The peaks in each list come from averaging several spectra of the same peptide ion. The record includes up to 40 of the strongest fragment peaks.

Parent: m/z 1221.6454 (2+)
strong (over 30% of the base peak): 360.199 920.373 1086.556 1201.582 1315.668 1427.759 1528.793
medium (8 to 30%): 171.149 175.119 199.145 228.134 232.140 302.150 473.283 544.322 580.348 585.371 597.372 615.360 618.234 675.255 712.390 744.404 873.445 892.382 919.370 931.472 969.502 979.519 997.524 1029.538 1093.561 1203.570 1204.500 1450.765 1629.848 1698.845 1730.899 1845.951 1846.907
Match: VVINK[Carbamyl]DTTTIIDGVGEEAAIQGR
Assignment confidence: 0.98
Also possible: none
Modified residues: carbamylation on K5
Calculated mass: 2441.2762 Da
Share of listed intensity explained: 68%
Fragment ions:
- a2, 171.149
- y1, 175.119
- b2, 199.145
- int(IN), 228.134
- y2, 232.140
- y3, 360.199
- y4, 473.283
- y5, 544.322
- b5-NH3, 580.348
- b5, 597.372
- y6, 615.360
- b6, 712.390
- y7, 744.404
- y8, 873.445
- b9-H2O, 997.524
- y10, 1029.538
- y11, 1086.556
- y12, 1201.582
- y14, 1427.759
- y15, 1528.793
- y16, 1629.848
- y17, 1730.899
- y18, 1845.951

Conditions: Sample species: Escherichia coli. Ions fragmented via HCD.